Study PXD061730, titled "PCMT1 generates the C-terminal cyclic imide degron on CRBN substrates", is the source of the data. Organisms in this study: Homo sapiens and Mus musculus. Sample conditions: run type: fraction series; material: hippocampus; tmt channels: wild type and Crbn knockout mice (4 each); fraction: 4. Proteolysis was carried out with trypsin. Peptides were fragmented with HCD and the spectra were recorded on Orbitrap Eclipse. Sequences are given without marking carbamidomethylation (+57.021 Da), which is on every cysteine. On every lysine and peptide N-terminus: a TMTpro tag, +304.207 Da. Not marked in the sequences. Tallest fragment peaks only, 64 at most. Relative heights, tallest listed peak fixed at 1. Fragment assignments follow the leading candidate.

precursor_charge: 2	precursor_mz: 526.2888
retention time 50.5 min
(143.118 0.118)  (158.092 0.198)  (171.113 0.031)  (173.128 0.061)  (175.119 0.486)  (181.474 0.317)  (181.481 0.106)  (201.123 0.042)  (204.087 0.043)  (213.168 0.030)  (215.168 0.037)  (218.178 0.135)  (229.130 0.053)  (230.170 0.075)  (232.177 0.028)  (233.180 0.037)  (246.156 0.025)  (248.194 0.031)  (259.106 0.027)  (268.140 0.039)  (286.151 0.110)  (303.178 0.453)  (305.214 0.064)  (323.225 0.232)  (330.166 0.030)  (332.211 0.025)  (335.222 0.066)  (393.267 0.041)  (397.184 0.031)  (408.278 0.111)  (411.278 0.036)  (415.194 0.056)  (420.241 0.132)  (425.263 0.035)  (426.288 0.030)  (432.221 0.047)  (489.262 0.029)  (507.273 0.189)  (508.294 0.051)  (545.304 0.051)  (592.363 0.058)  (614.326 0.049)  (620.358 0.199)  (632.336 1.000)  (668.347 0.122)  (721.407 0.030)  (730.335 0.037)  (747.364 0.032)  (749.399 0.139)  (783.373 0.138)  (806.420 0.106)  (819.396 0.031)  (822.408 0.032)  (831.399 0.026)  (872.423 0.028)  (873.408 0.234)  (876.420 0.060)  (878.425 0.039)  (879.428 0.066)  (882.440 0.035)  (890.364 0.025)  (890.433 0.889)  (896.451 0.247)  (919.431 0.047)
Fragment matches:
* 158.09 = y1-NH3
* 173.13 = int(SL-CO)
* 175.12 = y1
* 201.12 = int(SL)
* 229.13 = y2-NH3
* 246.16 = y2
* 286.15 = y3-NH3
* 303.18 = y3
* 305.21 = intact tag
* 330.17 = int(SLE)
* 415.19 = y4-NH3
* 420.24 = b1
* 432.22 = y4
* 489.26 = b2-H2O
* 507.27 = b2
* 545.30 = y5
* 592.36 = a3
* 614.33 = y6-H2O
* 620.36 = b3
* 632.34 = y6
* 721.41 = a4
* 749.40 = b4
* 806.42 = b5
Putative peptide: DSLEGAR
Probability correct: 0.99
Other possibilities: none in contention
Modifications: only the fixed ones
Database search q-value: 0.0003
Taxon: Mus musculus
Measured neutral mass: 1050.563 Da
Residues whose order the peaks leave open: none